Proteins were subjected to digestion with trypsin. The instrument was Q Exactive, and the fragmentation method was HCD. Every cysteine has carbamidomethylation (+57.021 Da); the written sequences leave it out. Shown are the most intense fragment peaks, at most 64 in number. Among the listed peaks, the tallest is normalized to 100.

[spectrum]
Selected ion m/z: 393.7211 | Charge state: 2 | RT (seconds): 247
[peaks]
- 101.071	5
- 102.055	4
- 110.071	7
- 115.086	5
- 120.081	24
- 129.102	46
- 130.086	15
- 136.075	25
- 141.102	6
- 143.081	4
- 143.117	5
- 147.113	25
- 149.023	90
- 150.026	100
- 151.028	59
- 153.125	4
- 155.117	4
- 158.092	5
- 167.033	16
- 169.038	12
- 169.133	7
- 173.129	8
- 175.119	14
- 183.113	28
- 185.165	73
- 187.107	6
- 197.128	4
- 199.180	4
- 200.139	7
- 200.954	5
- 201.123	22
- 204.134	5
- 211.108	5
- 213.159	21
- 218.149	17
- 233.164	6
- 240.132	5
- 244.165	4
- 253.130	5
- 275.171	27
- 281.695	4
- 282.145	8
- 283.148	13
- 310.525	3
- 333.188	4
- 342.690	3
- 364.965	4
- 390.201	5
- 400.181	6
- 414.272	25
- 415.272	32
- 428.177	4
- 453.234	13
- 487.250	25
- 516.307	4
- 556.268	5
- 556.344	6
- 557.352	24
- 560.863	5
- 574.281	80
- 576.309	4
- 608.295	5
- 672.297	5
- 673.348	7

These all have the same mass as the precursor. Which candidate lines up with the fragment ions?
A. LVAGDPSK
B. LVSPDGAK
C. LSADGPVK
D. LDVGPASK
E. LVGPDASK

The peptide is LVSPDGAK (B).

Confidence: confident
Fragment annotation:
129.102,y1-18
130.086,y1-17
147.113,y1
185.165,a2
200.139,y2-18
201.123,y2-17
213.159,b2
218.149,y2
275.171,y3
390.201,y4
487.250,y5
556.268,y6-18
574.281,y6
673.348,y7